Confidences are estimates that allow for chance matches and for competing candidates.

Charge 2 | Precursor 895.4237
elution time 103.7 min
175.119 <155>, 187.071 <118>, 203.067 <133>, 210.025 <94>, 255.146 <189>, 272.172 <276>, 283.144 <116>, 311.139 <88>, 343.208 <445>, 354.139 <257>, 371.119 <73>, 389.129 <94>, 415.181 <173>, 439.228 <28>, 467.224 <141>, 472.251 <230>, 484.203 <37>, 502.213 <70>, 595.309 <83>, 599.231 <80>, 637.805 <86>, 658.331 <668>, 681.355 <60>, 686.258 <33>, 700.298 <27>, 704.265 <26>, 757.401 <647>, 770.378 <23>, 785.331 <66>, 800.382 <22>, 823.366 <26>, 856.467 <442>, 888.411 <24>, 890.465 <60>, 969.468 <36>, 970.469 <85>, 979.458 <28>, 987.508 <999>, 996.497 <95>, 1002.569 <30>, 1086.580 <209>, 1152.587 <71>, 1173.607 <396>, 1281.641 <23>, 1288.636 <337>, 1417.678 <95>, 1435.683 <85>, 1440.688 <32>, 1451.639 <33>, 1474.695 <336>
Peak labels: {"y1+": 175.12, "y2+": 272.17, "y3+": 343.21, "y4+": 472.25, "y5+": 658.33, "y6+": 757.40, "y7+": 856.47, "y8+": 987.51, "y9+": 1086.58, "y10+": 1173.61, "y11+": 1288.64, "y12+": 1417.68, "y13+": 1474.70, "b2+": 203.07, "b5+": 502.21, "y2-NH3+": 255.15, "b5-H2O+": 484.20, "b6-H2O+": 599.23, "b7-H2O+": 686.26, "b8-H2O+": 785.33, "internal GE": 187.07, "internal GEDS": 389.13, "internal DIGE": 415.18}
Sequence: SDIGEDSVMVVWEAPR
Posterior probability: 0.99
Mods: none; Molecular formula: C77H120N20O27S; Monoisotopic mass: 1788.8352 Da; Mass error: -1.3 ppm; Share of listed intensity explained: 78%; Bonds covered: 14 of 15; Measured neutral mass: 1788.833 Da

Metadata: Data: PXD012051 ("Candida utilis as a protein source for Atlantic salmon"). Species sampled: Salmo salar. Experimental condition: material: blood plasma. The digestion used trypsin. Data were collected on Q Exactive.